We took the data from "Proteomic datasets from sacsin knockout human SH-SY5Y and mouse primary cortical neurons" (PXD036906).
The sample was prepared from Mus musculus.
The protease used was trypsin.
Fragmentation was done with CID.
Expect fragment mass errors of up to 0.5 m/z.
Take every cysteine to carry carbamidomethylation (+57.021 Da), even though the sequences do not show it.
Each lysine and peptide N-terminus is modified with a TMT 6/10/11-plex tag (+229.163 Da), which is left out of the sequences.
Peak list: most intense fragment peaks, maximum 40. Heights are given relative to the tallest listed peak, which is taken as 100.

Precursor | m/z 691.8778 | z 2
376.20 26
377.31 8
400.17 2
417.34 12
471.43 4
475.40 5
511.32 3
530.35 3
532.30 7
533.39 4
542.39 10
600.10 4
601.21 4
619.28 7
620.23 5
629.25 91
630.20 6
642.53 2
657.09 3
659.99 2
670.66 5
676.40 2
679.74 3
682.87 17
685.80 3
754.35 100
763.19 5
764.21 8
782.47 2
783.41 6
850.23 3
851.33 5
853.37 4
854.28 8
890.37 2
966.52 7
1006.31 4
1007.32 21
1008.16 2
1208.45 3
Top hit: GLAAPDPDLER
Confidence: 99%
Modified residues: only the fixed ones
Precursor mass error: +0.4 ppm
Bonds covered: 5 of 10
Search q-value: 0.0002
Observed mass: 1381.741 Da
Annotated peaks: 754.35 is b6, 629.25 is y5, 682.87 is parent-H2O^2, 417.34 is y3, 542.39 is b4, 532.30 is y4, 630.20 is y5+i, 851.33 is b7, 471.43 is b3